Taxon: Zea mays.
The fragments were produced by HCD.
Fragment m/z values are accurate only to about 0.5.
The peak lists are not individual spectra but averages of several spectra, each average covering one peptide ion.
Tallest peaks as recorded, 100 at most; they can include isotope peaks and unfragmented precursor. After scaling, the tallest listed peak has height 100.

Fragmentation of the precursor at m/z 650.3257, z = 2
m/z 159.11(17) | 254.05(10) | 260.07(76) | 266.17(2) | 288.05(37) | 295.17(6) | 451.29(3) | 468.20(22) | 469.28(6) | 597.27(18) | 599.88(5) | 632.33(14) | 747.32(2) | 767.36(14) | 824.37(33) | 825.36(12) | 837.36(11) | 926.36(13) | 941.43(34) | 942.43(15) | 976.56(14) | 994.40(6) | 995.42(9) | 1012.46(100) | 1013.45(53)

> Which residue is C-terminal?
It is arginine (R).

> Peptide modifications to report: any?
No, none.

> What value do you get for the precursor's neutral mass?
Evaluating 2 × (m/z − 1.00728) gives 1298.637 Da.

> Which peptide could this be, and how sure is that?
TWSTGGIEGVHR
Estimated confidence: 99%

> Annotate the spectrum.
[(468.20, "y4"), (597.27, "y5"), (767.36, "y7"), (824.37, "y8"), (1012.46, "y10"), (599.88, "y11(2+)"), (288.05, "b2"), (295.17, "y2-17"), (451.29, "y4-17"), (994.40, "y10-18"), (995.42, "y10-17"), (260.07, "a2"), (159.11, "imm. W"), (469.28, "y4 iso1"), (825.36, "y8 iso1"), (1013.45, "y10 iso1")]